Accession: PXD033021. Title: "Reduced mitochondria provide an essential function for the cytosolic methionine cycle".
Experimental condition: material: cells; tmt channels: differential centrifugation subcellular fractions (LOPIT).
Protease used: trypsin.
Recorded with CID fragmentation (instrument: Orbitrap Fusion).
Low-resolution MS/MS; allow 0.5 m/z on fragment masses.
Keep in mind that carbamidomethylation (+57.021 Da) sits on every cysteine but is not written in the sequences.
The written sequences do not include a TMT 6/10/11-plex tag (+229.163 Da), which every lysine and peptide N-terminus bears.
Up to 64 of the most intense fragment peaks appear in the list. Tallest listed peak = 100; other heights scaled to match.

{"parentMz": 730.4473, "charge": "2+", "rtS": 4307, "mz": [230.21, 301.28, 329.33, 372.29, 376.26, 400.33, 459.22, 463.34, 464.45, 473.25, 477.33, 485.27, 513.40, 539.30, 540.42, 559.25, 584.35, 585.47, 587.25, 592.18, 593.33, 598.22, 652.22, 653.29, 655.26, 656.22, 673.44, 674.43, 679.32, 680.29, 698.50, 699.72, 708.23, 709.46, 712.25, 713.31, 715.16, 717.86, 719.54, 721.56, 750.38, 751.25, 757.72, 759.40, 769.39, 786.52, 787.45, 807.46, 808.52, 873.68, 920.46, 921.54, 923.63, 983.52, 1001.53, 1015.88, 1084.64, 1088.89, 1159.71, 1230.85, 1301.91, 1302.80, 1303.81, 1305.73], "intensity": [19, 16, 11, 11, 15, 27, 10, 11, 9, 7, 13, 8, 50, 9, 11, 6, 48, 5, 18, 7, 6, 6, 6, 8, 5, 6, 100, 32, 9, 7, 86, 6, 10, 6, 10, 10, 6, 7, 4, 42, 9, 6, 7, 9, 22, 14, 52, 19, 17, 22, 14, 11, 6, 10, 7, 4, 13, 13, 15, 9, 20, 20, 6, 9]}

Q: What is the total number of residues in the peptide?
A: Residue count: 10.

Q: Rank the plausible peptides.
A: AASQSLPVTK
Posterior probability: 0.99

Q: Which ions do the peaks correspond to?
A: 301.28 -> b1+; 372.29 -> b2+; 376.26 -> y1+; 459.22 -> b3+; 477.33 -> y2+; 587.25 -> b4+; 673.44 -> y4+; 721.56 -> precursor-H2O++; 769.39 -> b6-H2O+; 786.52 -> y5+; 787.45 -> b6+; 873.68 -> y6+; 983.52 -> b8+; 1001.53 -> y7+; 1084.64 -> b9+; 1159.71 -> y9+

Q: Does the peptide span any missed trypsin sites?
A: Missed cleavages: none.